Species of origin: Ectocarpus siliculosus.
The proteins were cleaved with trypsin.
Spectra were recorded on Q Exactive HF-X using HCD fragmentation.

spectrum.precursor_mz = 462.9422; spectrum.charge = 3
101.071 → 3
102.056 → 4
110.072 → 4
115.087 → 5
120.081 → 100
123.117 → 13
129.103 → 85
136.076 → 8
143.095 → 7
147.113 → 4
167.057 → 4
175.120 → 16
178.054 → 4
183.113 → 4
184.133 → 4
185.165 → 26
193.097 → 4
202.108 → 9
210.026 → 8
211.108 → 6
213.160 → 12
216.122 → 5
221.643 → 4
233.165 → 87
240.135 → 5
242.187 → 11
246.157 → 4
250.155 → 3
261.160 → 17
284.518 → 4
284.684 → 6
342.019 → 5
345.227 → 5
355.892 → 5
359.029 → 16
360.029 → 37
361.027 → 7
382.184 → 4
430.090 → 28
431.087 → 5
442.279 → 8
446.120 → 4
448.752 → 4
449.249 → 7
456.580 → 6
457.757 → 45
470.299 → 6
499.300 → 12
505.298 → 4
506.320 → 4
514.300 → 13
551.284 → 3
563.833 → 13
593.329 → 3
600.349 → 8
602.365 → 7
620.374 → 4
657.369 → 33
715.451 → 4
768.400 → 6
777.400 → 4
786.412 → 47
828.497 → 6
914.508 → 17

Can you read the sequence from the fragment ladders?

Precursor m/z 462.9422, charge 3+, neutral mass 1385.805 Da.

y ions: C-terminus first, starting mass water plus a proton (19.018):
y1 175.120: +156.102 = R
y2 246.157: +71.037 = A
y3 345.227: +99.070 = V
y4 442.279: +97.052 = P
y5 499.300: +57.021 = G
y6 600.349: +101.049 = T
y7 657.369: +57.020 = G
y8 786.412: +129.043 = E
y9 914.508: +128.096 = K
Spacing between the final y ion and MH+: 472.30 = an unassigned stretch

Reading, N- to C-terminus: [472.30]KEGTGPVAR (unresolved stretches are given as masses).

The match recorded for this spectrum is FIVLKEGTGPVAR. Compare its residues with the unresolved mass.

- FIVL: calculated 472.305, observed 472.30
Whole peptide: calculated 1385.803 Da, measured 1385.805.

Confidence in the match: 99%
Fragment matches:
  120.081 immonium F
  233.165 a2
  786.412 y8
  457.757 y9^2
  657.369 y7
  185.165 int IV-CO
  261.160 b2
  914.508 y9
  175.120 y1
  563.833 y11^2
  514.300 y10^2
  499.300 y5
  213.160 int IV
  242.187 int LK
  600.349 y6
  442.279 y4
  449.249 y9-NH3^2
  768.400 y8-H2O
  470.299 int VLKE
  345.227 y3
  246.157 y2
  102.056 immonium E
  221.643 y4^2
  620.374 y12^2
  448.752 y9-H2O^2
  505.298 y10-H2O^2
  250.155 y5^2